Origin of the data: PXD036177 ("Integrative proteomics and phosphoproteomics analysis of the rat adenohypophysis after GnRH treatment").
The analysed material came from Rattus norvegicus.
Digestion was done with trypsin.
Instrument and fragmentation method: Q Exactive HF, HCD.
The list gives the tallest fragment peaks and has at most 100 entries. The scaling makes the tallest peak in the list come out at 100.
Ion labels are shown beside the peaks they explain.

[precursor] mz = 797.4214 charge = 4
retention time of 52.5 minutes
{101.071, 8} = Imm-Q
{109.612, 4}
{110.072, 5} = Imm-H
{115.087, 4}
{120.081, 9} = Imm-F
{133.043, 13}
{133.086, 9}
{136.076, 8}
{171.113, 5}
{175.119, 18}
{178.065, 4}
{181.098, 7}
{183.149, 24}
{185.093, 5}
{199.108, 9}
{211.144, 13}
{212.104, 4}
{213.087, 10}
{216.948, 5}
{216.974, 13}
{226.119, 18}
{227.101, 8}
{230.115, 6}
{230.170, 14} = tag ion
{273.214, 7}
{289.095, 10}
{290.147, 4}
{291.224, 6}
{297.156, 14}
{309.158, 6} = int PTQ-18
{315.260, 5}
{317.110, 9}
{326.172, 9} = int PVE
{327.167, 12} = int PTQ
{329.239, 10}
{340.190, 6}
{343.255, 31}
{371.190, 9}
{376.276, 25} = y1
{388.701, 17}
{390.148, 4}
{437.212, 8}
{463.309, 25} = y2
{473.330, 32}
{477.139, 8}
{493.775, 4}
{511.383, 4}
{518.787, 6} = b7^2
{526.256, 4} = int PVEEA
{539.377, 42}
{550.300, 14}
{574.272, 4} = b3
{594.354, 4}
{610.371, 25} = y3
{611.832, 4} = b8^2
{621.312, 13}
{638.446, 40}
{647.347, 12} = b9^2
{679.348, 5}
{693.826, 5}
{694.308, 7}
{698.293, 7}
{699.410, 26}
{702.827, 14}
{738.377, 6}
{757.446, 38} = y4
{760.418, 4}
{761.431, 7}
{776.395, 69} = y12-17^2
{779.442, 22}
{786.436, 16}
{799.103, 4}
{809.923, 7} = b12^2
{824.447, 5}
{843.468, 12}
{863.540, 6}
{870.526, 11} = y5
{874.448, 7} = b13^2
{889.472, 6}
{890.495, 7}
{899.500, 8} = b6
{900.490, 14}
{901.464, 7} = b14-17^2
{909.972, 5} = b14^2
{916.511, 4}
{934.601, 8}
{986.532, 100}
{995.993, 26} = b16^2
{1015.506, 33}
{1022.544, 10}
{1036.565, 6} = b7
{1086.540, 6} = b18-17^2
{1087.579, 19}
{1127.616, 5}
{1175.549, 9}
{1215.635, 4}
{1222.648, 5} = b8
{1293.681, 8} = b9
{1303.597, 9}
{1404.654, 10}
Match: [TMT6plex]-DNDVLLHWAPVEEAGDPTQIFFSK[TMT6plex] (confident, 99%)
PTMs: a TMT 6/10/11-plex tag on the N-terminus and a TMT 6/10/11-plex tag on K24
Molecular formula: C141[13C]8H222N32[15N]2O43
Calculated mass: 3185.6439 Da
Explained intensity: 30%
Backbone bonds with an ion: 14 of 23
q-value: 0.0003
From protein: TBC1 domain family member 17 (Tbc1d17, A6JAS9)
Neutral mass: 3185.656 Da